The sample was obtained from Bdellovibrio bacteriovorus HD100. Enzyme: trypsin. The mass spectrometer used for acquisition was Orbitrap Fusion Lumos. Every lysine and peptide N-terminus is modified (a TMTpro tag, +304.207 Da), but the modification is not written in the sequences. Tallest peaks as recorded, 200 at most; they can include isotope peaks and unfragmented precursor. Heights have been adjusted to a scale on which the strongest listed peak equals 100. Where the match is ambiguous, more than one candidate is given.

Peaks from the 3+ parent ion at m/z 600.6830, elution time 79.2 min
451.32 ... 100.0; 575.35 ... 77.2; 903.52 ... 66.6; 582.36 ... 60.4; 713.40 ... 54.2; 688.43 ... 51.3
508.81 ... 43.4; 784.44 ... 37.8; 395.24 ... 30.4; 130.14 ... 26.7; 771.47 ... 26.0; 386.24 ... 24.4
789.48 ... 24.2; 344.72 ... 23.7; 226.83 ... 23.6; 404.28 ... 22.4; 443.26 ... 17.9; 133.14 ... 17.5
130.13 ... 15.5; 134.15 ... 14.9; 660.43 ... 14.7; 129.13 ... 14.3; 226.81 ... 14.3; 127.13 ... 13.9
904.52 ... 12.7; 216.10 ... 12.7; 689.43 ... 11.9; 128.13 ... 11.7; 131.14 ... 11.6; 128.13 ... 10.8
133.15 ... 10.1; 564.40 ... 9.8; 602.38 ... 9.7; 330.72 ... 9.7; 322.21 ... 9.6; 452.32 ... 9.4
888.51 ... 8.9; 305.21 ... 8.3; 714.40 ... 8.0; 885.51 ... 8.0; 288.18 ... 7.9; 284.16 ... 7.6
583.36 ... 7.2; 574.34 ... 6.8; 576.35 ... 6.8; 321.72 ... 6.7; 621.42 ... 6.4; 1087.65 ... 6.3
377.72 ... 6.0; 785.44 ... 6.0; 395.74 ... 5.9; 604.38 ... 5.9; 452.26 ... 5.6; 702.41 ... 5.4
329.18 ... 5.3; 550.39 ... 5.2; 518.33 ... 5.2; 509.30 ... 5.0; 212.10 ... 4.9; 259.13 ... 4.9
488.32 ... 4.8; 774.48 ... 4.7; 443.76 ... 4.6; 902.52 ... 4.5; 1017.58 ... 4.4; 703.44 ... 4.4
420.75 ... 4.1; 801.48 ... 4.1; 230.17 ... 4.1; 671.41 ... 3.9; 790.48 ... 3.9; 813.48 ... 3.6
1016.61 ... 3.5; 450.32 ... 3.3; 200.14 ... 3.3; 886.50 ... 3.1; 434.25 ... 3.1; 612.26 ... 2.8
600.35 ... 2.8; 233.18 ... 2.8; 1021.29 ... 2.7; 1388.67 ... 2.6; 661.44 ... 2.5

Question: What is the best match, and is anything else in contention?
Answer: VNGITNLAMMK
Estimated probability: 0.99

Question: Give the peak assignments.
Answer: 451.32 [y1+] | 575.35 [b3+] | 903.52 [b6+] | 582.36 [y2+] | 713.40 [y3+] | 688.43 [b4+] | 784.44 [y4+] | 130.14 [reporter ion] | 771.47 [b5-H2O+] | 789.48 [b5+] | 404.28 [b1+] | 133.14 [reporter ion] | 130.13 [reporter ion] | 134.15 [reporter ion] | 660.43 [a4+] | 129.13 [reporter ion] | 127.13 [reporter ion] | 904.52 [b6+ iso1] | 216.10 [TN internal] | 689.43 [b4+ iso1] | 128.13 [reporter ion] | 131.14 [reporter ion] | 128.13 [reporter ion] | 133.15 [reporter ion] | 452.32 [y1+ iso1] | 305.21 [intact tag] | 714.40 [y3+ iso1] | 885.51 [b6-H2O+] | 583.36 [y2+ iso1] | 576.35 [b3+ iso1] | 1087.65 [b8+] | 785.44 [y4+ iso1] | 329.18 [ITN internal] | 518.33 [b2+] | 671.41 [b4-NH3+] | 790.48 [b5+ iso1] | 1016.61 [b7+] | 661.44 [a4+ iso1]